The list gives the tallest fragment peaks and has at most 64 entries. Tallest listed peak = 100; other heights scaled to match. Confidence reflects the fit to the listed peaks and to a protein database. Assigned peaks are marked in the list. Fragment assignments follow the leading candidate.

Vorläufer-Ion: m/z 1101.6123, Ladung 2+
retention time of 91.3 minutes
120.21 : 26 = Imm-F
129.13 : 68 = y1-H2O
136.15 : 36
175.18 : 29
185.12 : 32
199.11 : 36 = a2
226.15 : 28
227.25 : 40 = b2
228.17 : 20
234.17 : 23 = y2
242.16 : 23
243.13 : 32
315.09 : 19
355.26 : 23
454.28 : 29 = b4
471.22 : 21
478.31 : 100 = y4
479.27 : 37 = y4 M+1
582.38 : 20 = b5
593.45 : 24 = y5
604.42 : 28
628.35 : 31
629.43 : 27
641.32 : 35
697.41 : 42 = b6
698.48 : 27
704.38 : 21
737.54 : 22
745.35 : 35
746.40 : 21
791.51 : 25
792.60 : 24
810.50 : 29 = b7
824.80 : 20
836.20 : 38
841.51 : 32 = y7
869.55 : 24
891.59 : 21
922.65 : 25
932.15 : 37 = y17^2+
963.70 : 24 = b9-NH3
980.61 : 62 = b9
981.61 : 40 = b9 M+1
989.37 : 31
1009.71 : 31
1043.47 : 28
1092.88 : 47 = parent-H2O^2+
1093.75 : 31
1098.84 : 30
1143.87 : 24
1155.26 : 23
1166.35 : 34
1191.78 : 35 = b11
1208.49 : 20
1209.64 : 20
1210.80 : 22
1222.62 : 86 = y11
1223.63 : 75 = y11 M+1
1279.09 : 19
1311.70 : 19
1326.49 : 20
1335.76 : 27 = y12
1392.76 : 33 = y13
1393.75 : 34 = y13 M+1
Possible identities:
- ILINKDIGLPNGLTFDPFSK, probability 99%
Elemental formula: C103H164N24O29 | Precursor mass error: +0.2 ppm | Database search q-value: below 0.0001 | Neutral mass: 2201.210 Da

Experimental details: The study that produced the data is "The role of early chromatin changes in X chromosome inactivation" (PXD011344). Sample origin: Mus musculus. Experimental condition: strain: TX1072 female embryonic stem cell line or derived clone; material: embryonic stem cell nuclear extract; extract: anti-FLAG immunoprecipitation, on-bead digest. Enzyme used for proteolysis: trypsin. Note that the data were acquired on Orbitrap Fusion with HCD fragmentation. Expect fragment mass errors of up to 0.5 m/z.